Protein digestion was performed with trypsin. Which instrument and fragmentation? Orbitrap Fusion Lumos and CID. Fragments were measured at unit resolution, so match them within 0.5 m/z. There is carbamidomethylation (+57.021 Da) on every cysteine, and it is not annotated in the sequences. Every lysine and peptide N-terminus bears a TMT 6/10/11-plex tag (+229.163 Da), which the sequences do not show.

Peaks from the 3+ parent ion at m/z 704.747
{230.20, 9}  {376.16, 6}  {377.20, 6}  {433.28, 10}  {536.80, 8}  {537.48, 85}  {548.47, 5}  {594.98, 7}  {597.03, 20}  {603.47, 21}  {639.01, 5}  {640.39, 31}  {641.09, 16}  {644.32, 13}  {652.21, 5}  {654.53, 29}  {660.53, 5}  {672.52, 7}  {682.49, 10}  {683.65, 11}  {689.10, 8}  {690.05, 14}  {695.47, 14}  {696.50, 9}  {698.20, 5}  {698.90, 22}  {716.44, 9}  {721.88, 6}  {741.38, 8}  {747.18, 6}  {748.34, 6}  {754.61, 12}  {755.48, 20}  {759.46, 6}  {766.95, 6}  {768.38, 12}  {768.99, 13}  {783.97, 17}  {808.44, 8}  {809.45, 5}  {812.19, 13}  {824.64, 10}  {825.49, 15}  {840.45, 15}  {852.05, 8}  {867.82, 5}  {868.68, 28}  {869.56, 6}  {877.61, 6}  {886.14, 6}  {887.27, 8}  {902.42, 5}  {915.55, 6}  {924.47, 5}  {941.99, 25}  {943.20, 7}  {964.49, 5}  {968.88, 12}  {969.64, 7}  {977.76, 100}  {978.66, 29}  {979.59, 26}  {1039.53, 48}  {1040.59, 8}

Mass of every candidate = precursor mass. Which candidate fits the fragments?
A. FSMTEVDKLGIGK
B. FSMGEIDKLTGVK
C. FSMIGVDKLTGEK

A, peptide FSMTEVDKLGIGK. b and y ion matches: 19 for A, 8 for B and 7 for C.

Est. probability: 99%
Fragment assignments:
* 433.28 = y2+
* 603.47 = y4+
* 716.44 = y5+
* 537.48 = y6++
* 594.98 = y7++
* 644.32 = y8++
* 759.46 = y10++
* 868.68 = y12++
* 825.49 = b5+
* 924.47 = b6+
* 1039.53 = b7+
* 755.48 = b9++
* 783.97 = b10++
* 840.45 = b11++
* 690.05 = b8-H2O++
* 1040.59 = b7+ 13C